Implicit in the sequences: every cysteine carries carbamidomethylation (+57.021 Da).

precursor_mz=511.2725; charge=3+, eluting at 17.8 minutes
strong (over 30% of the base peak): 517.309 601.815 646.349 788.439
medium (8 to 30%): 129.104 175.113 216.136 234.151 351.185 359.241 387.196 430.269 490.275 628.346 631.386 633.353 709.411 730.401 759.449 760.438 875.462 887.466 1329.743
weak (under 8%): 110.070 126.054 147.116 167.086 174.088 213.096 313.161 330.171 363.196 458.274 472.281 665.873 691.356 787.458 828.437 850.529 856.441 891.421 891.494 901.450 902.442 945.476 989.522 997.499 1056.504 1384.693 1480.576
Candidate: NSKKEADLESALAR
Reliability: 0.99
Theoretical neutral mass: 1530.8002 Da
Precursor error: -2.9 ppm
Bonds covered: 8 of 13
Source protein: Lamin-A-like (LOC109094578, A0A8C1KQR6)
Order taken from the database: N1-S2, E5-D7, L12-R14
Peak assignments: 359.241 y3, 430.269 y4, 517.309 y5, 646.349 y6, 759.449 y7, 601.815 y11²⁺, 665.873 y12²⁺, 458.274 b4, 387.196 b7²⁺, 628.346 y6-H2O, 856.441 y8-H2O, 997.499 b9-H2O, 174.088 a2, 216.136 int. SK

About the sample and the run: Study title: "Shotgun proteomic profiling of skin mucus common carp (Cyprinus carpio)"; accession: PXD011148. Taxonomy: Cyprinus carpio. The protein sample was treated with trypsin for digestion. Instrument = TripleTOF 5600.